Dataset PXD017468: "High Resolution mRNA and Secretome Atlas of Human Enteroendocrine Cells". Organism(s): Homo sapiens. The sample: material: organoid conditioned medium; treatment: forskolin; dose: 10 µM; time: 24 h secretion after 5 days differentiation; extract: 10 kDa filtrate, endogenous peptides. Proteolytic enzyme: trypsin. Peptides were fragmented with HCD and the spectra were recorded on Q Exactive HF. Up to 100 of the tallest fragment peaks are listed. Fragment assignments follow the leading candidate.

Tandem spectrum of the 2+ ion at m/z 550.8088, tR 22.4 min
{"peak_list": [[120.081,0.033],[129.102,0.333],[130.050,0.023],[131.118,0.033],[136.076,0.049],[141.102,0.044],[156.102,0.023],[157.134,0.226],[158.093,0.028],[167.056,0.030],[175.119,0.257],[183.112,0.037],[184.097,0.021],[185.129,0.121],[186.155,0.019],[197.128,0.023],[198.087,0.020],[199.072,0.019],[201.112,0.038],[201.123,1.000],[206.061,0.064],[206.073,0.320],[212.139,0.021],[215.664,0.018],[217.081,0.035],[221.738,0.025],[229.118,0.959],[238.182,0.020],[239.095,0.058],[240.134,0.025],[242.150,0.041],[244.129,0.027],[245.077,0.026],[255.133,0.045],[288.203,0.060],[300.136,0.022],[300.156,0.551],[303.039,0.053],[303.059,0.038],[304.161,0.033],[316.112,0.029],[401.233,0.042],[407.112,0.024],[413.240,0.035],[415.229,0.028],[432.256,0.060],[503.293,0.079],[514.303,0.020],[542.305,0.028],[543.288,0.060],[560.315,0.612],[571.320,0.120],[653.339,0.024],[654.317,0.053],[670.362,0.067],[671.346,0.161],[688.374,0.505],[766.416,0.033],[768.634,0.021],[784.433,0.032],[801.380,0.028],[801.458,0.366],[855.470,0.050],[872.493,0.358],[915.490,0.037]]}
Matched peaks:
175.119 y1
304.161 y2
432.256 y3
503.293 y4
560.315 y5
688.374 y6
801.458 y7
401.233 y7^2
872.493 y8
229.118 b2
300.156 b3
413.240 b4
158.093 y1-17
415.229 y3-17
542.305 y5-18
543.288 y5-17
670.362 y6-18
671.346 y6-17
784.433 y7-17
855.470 y8-17
201.123 a2
157.134 internal LA-28
185.129 internal LA
242.150 internal LQ
Best candidate: DLALQGAKER
Reliability: confident, 99%
Chemical formula: C46H81N15O16 | Precursor error: +4.1 ppm | Intensity explained: 74% | Protein: Chromogranin-A (CHGA, P10645) | Precursor neutral mass: 1099.603 Da | Order not fixed by the main ion series: D1-L2